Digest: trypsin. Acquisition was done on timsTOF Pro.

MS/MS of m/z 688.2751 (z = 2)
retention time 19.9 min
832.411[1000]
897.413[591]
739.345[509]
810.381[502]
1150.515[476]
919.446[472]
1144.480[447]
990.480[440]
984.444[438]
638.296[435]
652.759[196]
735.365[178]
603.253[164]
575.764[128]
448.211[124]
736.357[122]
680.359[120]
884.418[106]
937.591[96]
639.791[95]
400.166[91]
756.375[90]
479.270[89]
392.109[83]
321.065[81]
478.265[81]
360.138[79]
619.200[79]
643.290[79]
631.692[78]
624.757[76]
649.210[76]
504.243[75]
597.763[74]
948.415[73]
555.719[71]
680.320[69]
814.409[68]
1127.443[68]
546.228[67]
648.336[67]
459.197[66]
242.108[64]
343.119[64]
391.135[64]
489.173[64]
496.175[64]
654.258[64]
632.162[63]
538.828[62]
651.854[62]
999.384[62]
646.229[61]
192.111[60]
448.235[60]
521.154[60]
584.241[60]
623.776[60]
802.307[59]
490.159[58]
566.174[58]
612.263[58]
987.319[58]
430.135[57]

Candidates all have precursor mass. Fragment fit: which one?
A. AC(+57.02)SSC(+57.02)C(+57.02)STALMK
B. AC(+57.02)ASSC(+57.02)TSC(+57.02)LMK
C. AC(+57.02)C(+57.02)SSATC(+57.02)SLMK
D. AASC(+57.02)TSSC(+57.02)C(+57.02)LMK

AC(+57.02)C(+57.02)SSATC(+57.02)SLMK, listed as C.

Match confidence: 0.99
Fragment ions: {"897.413": "y8", "739.345": "y6", "810.381": "y7", "1144.480": "y10", "984.444": "y9", "638.296": "y5", "652.759": "y11^2+", "392.109": "b3", "478.265": "y4", "619.200": "b6-H2O", "1127.443": "y10-NH3", "566.174": "b5"}